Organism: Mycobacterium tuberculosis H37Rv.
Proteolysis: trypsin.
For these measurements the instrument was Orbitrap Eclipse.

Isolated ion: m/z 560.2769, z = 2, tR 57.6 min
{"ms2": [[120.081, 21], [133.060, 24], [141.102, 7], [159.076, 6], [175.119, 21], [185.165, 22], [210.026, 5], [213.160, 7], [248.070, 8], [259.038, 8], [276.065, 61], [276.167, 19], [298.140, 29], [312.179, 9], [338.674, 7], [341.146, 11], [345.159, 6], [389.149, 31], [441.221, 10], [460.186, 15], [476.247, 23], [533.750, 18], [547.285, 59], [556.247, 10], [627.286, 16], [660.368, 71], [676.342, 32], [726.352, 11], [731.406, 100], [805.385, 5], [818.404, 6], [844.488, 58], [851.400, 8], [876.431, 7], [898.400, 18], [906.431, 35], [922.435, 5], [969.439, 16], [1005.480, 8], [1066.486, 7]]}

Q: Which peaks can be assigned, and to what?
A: 175.119 y1; 276.167 y2; 476.247 y4; 547.285 y5; 660.368 y6; 731.406 y7; 844.488 y8; 276.065 b2; 389.149 b3; 460.186 b4; 248.070 a2; 345.159 internal C(+57.02)LA

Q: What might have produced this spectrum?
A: DC(+57.02)LALAAETR (near certain, 99%)